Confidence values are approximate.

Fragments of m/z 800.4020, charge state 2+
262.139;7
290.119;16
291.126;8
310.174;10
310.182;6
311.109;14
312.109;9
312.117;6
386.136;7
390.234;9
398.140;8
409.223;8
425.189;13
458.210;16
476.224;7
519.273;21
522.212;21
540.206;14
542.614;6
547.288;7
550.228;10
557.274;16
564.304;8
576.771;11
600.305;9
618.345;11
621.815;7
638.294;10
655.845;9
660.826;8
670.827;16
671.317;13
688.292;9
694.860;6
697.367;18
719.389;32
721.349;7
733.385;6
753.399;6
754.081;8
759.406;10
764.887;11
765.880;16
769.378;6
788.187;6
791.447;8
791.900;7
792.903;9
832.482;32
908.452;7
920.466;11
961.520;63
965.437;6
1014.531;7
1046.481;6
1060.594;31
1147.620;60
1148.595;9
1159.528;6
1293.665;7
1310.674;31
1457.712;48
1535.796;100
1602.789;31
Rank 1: AAM(+15.99)YSVEITVEKDK
How sure: confident
Next best: none close
Modifications: oxidation on M3
Chemical formula: C69H114N16O25S
Error: +2.0 ppm
Explained intensity: 46%
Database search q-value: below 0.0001
Source protein: Paralemmin-1 (PALM, O75781)
Location: 167-180
Organism: Homo sapiens
Observed mass: 1598.789 Da
Matched peaks:
262.139;7 [y2+]
290.119;16 [b3+]
291.126;8 [unassigned]
310.174;10 [unassigned]
310.182;6 [unassigned]
311.109;14 [unassigned]
312.109;9 [unassigned]
312.117;6 [unassigned]
386.136;7 [unassigned]
390.234;9 [y3+]
398.140;8 [internal-M(+15.99)YS]
409.223;8 [unassigned]
425.189;13 [unassigned]
458.210;16 [unassigned]
476.224;7 [unassigned]
519.273;21 [y4+]
522.212;21 [b5-H2O+]
540.206;14 [b5+]
542.614;6 [unassigned]
547.288;7 [unassigned]
550.228;10 [unassigned]
557.274;16 [unassigned]
564.304;8 [unassigned]
576.771;11 [unassigned]
600.305;9 [unassigned]
618.345;11 [y5+]
621.815;7 [unassigned]
638.294;10 [unassigned]
655.845;9 [y11++]
660.826;8 [b12-H2O++]
670.827;16 [unassigned]
671.317;13 [unassigned]
688.292;9 [unassigned]
694.860;6 [unassigned]
697.367;18 [unassigned]
719.389;32 [y6+]
721.349;7 [unassigned]
733.385;6 [unassigned]
753.399;6 [unassigned]
754.081;8 [unassigned]
759.406;10 [unassigned]
764.887;11 [y13++]
765.880;16 [unassigned]
769.378;6 [unassigned]
788.187;6 [unassigned]
791.447;8 [unassigned]
791.900;7 [precursor-NH3++]
792.903;9 [unassigned]
832.482;32 [y7+]
908.452;7 [unassigned]
920.466;11 [unassigned]
961.520;63 [y8+]
965.437;6 [unassigned]
1014.531;7 [unassigned]
1046.481;6 [unassigned]
1060.594;31 [y9+]
1147.620;60 [y10+]
1148.595;9 [unassigned]
1159.528;6 [unassigned]
1293.665;7 [y11-NH3+]
1310.674;31 [y11+]
1457.712;48 [y12+]
1535.796;100 [unassigned]
1602.789;31 [unassigned]

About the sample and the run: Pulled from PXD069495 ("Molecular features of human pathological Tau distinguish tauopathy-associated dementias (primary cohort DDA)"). Derived from Homo sapiens. Conditions of this sample: material: cerebral cortex; clinical group: chronic traumatic encephalopathy; extract: sarkosyl-insoluble fraction. Digest: trypsin. The instrument used was timsTOF Pro.